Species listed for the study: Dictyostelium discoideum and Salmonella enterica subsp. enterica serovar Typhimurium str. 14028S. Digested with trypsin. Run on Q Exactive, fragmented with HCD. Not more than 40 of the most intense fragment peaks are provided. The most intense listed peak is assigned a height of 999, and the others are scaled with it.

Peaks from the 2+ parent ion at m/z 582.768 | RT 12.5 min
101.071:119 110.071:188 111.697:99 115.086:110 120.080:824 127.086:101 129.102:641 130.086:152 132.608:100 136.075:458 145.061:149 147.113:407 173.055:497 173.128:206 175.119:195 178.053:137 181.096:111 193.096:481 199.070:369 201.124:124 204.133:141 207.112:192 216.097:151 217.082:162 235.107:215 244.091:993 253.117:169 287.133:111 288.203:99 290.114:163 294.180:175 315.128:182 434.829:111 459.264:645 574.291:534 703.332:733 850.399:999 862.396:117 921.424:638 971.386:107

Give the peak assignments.
175.119 y1 +R
459.264 y4 +LGN
574.291 y5 +D
703.332 y6 +E
850.399 y7 +F
173.055 b2 +N(+0.98)G
244.091 b3 +A
315.128 b4 +A
145.061 a2
216.097 a3
287.133 a4
120.080 immonium F

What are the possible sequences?
N(+0.98)GAAFEDLGNR
Est. probability: 98%

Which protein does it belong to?
S5 DRBM domain-containing protein (DDB_G0293090, Q54CA5, Dictyostelium discoideum), residues 698 to 708.